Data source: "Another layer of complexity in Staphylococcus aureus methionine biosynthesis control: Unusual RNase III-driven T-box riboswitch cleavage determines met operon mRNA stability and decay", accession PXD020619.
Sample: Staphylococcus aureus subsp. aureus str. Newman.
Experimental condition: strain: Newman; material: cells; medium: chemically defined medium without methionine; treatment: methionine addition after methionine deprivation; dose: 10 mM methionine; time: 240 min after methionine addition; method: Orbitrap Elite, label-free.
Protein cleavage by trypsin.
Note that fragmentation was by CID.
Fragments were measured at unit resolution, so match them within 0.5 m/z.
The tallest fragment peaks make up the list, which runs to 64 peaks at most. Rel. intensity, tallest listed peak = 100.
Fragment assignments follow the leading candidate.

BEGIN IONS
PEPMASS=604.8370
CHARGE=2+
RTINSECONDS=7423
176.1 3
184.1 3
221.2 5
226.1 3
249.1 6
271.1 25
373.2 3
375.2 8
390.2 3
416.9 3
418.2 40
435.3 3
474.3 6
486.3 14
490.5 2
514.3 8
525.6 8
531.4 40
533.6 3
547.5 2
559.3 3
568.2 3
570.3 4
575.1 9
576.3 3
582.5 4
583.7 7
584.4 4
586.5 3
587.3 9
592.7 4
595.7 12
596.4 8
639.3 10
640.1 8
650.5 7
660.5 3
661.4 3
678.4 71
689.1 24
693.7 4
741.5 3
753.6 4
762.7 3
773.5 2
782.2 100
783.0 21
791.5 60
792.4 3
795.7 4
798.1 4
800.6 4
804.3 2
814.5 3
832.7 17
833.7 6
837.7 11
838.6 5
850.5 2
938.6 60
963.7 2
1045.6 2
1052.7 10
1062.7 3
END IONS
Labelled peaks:
  474.3 y4
  678.4 y6 +FG
  791.5 y7 +L
  938.6 y8 +F
  1052.7 y9 +N
  271.1 b2 +(+57.02)-VN
  418.2 b3 +F
  850.5 b7
  1062.7 b9 +IV
  773.5 y7-H2O
  1045.6 b9-NH3
  390.2 a3
  531.4 y5 or b4
  595.7 p-H2O^2+
  792.4 y7 isotope
Best candidate: (+57.02)-VNFLFGDIVK
Reliability: moderate, 80%
Other possibilities: none of these (very weak, 20%)